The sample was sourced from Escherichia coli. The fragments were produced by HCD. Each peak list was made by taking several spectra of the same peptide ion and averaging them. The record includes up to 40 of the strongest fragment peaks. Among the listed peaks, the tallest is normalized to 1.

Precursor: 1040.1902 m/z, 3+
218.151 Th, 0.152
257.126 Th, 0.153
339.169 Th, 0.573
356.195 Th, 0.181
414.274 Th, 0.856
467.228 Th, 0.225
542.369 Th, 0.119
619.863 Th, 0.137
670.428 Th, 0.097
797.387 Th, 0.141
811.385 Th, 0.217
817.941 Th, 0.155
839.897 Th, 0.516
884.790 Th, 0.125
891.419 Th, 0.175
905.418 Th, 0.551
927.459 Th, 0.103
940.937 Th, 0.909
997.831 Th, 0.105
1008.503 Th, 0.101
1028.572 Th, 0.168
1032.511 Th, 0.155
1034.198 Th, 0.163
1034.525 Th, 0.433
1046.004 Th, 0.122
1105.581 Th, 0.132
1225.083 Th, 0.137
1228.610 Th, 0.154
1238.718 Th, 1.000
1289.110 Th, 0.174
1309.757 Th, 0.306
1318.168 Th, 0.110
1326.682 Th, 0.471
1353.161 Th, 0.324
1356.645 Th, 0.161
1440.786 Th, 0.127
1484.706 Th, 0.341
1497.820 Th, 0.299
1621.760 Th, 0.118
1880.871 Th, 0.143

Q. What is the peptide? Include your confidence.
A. Q(-17.03)VQQPVMDRYQQHGMAPLTQEQKPVAK
How sure: 0.99

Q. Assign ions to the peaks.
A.
218.151: y2 +AK
414.274: y4 +PV
542.369: y5 +K
670.428: y6 +Q
1028.572: y9 +TQE
1238.718: y11 +PL
619.863: y11++
1309.757: y12 +A
1440.786: y13 +M
1497.820: y14 +G
817.941: y15++ +H
1105.581: y19++
1326.682: y23++
339.169: b3 +Q(-17.03)VQ
467.228: b4 +Q
1356.645: b11
1484.706: b12 +Q
1621.760: b13 +H
811.385: b13++
839.897: b14++ +G
905.418: b15++ +M
1880.871: b16 +A
940.937: b16++
1046.004: b18++ +PL
1225.083: b21++ +TQE
1289.110: b22++ +Q
1353.161: b23++ +K
1318.168: y23-NH3++
1034.198: parent-H2O+++
1034.525: parent-NH3+++
257.126: internal-QQ
356.195: internal-VQQ

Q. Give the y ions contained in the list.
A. y2, y4, y5, y6, y9, y11, y12, y13, y14, y15, y19 and y23.